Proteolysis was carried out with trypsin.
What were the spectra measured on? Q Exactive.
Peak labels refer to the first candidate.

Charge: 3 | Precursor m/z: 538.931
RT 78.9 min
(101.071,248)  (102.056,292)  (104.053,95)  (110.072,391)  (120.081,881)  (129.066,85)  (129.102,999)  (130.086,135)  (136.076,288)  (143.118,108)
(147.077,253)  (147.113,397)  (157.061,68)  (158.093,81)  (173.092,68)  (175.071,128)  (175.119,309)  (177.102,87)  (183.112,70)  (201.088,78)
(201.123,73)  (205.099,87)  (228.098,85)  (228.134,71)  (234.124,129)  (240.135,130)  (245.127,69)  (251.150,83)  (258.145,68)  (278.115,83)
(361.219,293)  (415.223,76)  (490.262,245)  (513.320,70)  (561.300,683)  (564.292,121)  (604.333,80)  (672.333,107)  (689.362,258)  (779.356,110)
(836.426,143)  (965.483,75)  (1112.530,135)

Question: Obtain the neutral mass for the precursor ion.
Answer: 1613.771 Da, obtained as 3 × (m/z − 1.00728).

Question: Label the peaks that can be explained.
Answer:
immonium Q: 101.071
immonium E: 102.056
immonium F: 120.081
a2: 147.077
b2-H2O: 157.061
y1-NH3: 158.093
AE-CO internal: 173.092
b2: 175.071
y1: 175.119
AE internal: 201.088
b3-H2O: 228.098
EK-H2O internal: 240.135
y2-NH3: 245.127
EK internal: 258.145
y3: 361.219
y4: 490.262
y5: 561.300
y6-NH3: 672.333
y6: 689.362
b7: 779.356
y7: 836.426
y9: 1112.530

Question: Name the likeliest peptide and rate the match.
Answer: SSAEKFEFQAEVSR
Confidence: firm
Next best: none

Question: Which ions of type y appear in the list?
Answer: y1, y3, y4, y5, y6, y7 and y9.

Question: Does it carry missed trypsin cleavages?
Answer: 1 altogether: after K5.